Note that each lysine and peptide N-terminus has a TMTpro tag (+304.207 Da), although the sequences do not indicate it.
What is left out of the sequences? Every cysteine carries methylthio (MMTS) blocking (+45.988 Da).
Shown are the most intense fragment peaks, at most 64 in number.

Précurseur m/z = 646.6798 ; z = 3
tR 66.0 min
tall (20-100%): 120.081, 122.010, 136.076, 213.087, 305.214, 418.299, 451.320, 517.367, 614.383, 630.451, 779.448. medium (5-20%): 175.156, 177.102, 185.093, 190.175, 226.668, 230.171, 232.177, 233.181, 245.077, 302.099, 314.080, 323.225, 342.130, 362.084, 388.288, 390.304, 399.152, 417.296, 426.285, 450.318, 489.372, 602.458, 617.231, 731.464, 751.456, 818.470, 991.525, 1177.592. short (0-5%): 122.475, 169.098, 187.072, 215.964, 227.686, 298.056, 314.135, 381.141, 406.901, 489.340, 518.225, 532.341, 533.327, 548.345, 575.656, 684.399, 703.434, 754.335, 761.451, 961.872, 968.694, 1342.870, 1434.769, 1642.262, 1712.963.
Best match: LVICPDEGFYK
How sure: near certain, 99%
Modifications: only the fixed ones | Chemical formula: C77[13C]14H142N14[15N]4O23S2 | Bonds covered: 9 of 10 | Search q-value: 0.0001 | Protein match: NEDD8-conjugating enzyme Ubc12 (UBE2M, P61081) | Location: 62-72 | Observed mass: 1937.018 Da | Order not fixed by the main ion series: P5-D6
What each peak is: 120.081: F immonium, 136.076: Y immonium, 185.093: PD-CO internal, 187.072: EG internal, 213.087: PD internal, 245.077: DE internal, 302.099: DEG internal, 305.214: cleaved tag, 342.130: PDE internal, 362.084: CPD internal, 390.304: a1, 399.152: PDEG internal, 418.299: b1, 451.320: y1, 489.372: a2, 517.367: b2, 602.458: a3, 614.383: y2, 630.451: b3, 751.456: a4, 761.451: y3, 779.448: b4, 818.470: y4, 991.525: b6, 1177.592: b8

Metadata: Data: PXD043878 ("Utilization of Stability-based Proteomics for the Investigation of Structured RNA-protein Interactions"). The analysed material came from Homo sapiens. Experimental condition: strain: LNCaP; material: nuclear lysate. The protease here was trypsin. Which instrument and fragmentation? Orbitrap Exploris 480 and HCD.